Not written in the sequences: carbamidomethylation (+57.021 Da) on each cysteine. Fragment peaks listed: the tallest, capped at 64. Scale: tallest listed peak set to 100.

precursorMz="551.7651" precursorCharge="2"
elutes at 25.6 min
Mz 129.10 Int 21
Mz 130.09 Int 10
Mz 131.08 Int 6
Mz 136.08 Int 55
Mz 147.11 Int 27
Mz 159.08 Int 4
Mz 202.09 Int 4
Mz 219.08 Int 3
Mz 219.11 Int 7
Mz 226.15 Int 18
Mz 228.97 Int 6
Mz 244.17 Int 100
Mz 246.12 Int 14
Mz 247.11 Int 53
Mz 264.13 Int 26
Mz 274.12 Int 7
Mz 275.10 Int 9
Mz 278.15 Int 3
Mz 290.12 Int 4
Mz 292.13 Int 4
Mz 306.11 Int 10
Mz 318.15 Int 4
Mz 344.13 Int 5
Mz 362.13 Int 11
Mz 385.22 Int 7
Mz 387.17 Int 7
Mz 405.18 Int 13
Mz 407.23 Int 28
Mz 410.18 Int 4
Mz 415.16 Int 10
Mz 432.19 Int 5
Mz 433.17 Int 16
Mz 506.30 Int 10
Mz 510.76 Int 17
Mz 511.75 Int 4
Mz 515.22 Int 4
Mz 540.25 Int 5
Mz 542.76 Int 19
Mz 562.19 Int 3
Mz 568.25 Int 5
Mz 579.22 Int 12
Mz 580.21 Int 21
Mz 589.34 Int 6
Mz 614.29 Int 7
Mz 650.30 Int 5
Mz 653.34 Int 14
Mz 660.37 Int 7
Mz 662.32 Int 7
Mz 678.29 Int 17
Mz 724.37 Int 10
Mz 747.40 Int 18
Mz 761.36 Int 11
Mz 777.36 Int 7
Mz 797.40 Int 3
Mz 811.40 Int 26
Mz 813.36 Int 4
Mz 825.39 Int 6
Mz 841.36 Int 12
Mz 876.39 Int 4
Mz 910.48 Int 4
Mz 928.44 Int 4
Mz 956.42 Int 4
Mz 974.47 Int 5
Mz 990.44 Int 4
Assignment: QYSAM(ox)VYPK (high, 99%)
Elemental formula: C50H75N11O15S
Error: -0.8 ppm
Explained intensity: 72%
Cleavages seen: 8 of 8
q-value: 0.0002
Precursor neutral mass: 1101.516 Da
Ion assignments: {"129.10": "y1-H2O", "130.09": "y1-NH3", "131.08": "int. SA-CO", "136.08": "Imm-Y", "147.11": "y1", "159.08": "int. SA", "219.08": "int. AM(ox)", "226.15": "y2-H2O", "244.17": "y2", "264.13": "a2", "274.12": "b2-H2O", "275.10": "b2-NH3", "292.13": "b2", "306.11": "int. SAM(ox)", "318.15": "int. AM(ox)V", "362.13": "b3-NH3", "405.18": "int. SAM(ox)V", "407.23": "y3", "410.18": "int. M(ox)VY", "432.19": "b4-H2O", "433.17": "b4-NH3", "506.30": "y4", "542.76": "prec-H2O++", "579.22": "b5-H2O", "580.21": "b5-NH3", "589.34": "y5-CH4SO", "653.34": "y5", "660.37": "y6-CH4SO", "678.29": "b6-H2O", "724.37": "y6", "747.40": "y7-CH4SO", "811.40": "y7", "841.36": "b7-H2O", "956.42": "b8", "974.47": "y8"}

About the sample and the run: Recorded for this sample: organism: Metallosphaera javensis; material: whole cells; treatment: none (host monoculture). Digestion was done with trypsin. Instrument: Orbitrap Exploris 480 (fragmentation by HCD).